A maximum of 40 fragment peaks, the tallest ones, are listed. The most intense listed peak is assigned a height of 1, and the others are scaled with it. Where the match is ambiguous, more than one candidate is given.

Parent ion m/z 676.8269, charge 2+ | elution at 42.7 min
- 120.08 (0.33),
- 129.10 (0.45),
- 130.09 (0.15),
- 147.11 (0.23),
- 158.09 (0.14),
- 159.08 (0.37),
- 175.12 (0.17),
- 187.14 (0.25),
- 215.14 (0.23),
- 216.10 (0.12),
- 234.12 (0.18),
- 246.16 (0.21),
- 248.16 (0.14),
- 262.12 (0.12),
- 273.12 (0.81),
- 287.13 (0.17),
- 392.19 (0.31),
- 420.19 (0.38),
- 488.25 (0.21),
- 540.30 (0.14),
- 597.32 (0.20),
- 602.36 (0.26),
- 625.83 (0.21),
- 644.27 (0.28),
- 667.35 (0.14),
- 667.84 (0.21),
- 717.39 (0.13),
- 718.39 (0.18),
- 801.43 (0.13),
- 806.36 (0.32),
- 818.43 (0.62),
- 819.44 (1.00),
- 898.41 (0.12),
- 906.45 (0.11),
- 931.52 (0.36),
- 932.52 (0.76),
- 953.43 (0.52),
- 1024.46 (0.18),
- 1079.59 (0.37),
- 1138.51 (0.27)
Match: ITNAFENTTDAR
P(correct): 99%
Competing matches: none
Modifications: none | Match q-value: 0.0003 | Protein's organism: Marchantia polymorpha | Precursor neutral mass: 1351.639 Da | Residues the ladder does not order: I1-T2, E6-D10
Fragment ions:
- 120.08 (0.33) "immonium F",
- 129.10 (0.45) "n/a",
- 130.09 (0.15) "n/a",
- 147.11 (0.23) "n/a",
- 158.09 (0.14) "y1-NH3+",
- 159.08 (0.37) "n/a",
- 175.12 (0.17) "y1+",
- 187.14 (0.25) "a2+",
- 215.14 (0.23) "b2+",
- 216.10 (0.12) "n/a",
- 234.12 (0.18) "n/a",
- 246.16 (0.21) "y2+",
- 248.16 (0.14) "n/a",
- 262.12 (0.12) "n/a",
- 273.12 (0.81) "n/a",
- 287.13 (0.17) "int. TNA",
- 392.19 (0.31) "n/a",
- 420.19 (0.38) "n/a",
- 488.25 (0.21) "n/a",
- 540.30 (0.14) "n/a",
- 597.32 (0.20) "n/a",
- 602.36 (0.26) "n/a",
- 625.83 (0.21) "n/a",
- 644.27 (0.28) "n/a",
- 667.35 (0.14) "n/a",
- 667.84 (0.21) "n/a",
- 717.39 (0.13) "n/a",
- 718.39 (0.18) "n/a",
- 801.43 (0.13) "n/a",
- 806.36 (0.32) "y7+",
- 818.43 (0.62) "n/a",
- 819.44 (1.00) "n/a",
- 898.41 (0.12) "n/a",
- 906.45 (0.11) "n/a",
- 931.52 (0.36) "n/a",
- 932.52 (0.76) "n/a",
- 953.43 (0.52) "y8+",
- 1024.46 (0.18) "y9+",
- 1079.59 (0.37) "n/a",
- 1138.51 (0.27) "y10+"

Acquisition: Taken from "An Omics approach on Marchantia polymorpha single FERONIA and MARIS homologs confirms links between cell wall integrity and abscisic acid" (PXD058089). organism=Marchantia polymorpha. Sample conditions: run type: fraction series; material: thallus with rhizoids; pooled conditions: Tak-1, Tak-2, Mpfer-1, Mpmri-1; extract: strong cation exchange fractionation; fraction: SCX fraction 6. Protease used: trypsin. Instrument used: Q Exactive Plus. Fragmentation used: HCD.